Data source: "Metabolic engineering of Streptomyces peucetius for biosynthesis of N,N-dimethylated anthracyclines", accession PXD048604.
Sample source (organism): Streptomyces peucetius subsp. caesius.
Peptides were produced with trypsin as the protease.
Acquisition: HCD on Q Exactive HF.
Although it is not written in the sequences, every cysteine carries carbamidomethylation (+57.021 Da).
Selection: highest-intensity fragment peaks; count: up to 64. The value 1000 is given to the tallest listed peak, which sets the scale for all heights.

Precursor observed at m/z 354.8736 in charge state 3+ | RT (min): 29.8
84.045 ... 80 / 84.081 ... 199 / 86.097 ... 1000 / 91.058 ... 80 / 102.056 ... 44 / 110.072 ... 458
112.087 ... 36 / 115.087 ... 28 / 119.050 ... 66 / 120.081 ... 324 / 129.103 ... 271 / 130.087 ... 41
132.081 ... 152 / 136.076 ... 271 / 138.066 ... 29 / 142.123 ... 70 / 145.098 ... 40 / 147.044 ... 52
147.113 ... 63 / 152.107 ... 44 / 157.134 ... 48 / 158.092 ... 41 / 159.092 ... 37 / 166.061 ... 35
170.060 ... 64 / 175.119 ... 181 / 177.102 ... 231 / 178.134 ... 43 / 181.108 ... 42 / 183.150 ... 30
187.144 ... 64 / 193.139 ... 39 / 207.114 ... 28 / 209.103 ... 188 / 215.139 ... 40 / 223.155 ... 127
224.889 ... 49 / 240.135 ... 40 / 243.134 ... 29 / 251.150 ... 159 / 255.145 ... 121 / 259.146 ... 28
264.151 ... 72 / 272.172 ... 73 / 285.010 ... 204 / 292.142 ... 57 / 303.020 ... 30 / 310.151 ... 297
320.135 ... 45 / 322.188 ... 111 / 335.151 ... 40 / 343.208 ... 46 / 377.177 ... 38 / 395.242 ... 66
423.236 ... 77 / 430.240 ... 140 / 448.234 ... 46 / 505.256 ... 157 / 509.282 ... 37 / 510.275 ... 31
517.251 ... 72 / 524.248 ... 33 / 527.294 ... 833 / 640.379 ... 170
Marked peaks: immonium L/I (86.097) | immonium H (110.072) | immonium R-NH3 (112.087) | y(1)-NH3 (158.092) | y(1) (175.119) | int AH-CO (181.108) | a(2) (187.144) | y(4)-NH3++ (207.114) | int AH (209.103) | b(2) (215.139) | int HL-CO (223.155) | int HL (251.150) | y(2)-NH3 (255.145) | y(5)++ (264.151) | y(2) (272.172) | int TAH-H2O (292.142) | int TAH (310.151) | int AHL (322.188) | y(3) (343.208) | a(4) (395.242) | b(4) (423.236) | y(4) (430.240) | y(5)-H2O (509.282) | y(5) (527.294) | y(6) (640.379)
Ranked matches:
- LTAHLPSAPR	99%
Molecular formula: C47H79N15O13 | Theoretical neutral mass: 1061.5982 Da | Neutral mass: 1061.599 Da